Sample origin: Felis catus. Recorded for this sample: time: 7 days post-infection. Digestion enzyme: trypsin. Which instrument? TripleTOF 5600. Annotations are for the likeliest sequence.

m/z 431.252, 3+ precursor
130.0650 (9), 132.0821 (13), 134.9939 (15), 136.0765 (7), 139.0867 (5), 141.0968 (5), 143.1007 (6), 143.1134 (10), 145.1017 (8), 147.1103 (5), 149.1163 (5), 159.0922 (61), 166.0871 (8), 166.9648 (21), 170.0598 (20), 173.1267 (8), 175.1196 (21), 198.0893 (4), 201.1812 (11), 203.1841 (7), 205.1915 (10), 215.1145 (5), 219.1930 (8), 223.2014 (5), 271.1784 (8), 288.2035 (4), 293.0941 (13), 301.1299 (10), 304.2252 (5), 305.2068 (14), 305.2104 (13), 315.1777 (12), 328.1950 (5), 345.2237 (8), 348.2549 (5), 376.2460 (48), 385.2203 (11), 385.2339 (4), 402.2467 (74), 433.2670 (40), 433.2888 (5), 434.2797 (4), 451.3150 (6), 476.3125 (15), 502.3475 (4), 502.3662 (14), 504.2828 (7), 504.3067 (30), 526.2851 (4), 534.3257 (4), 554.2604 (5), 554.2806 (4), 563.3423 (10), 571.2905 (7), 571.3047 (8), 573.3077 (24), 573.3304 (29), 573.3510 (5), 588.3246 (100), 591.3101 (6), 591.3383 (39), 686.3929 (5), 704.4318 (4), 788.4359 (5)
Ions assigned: 175.12 is y1 +R, 288.20 is y2 +L, 345.22 is y3 +G, 402.25 is y4 +G, 588.32 is y5 +W, 788.44 is y7 +SI, 376.25 is b1 +(itraq8)-A, 433.27 is b2 +G, 504.31 is b3 +A, 591.34 is b4 +S, 704.43 is b5 +I, 271.18 is y2-NH3, 328.20 is y3-NH3, 385.22 is y4-NH3, 571.30 is y5-NH3, 573.33 is b4-H2O, 348.25 is a1, 476.31 is a3, 563.34 is a4, 301.13 is internal-WGG, 159.09 is W immonium, 305.21 is intact tag
Likeliest peptide: (itraq8)-AGASIWGGLR (prob. 0.99)
Monoisotopic mass: 1290.7351 Da; Share of listed intensity explained: 61%; Bonds covered: 9 of 9; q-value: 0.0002; From protein: Integrin subunit alpha 5 (SLC45A1, A0ABI7ZWH9); Position in protein: 880-889; Taxon: Felis catus; Order taken from the database: none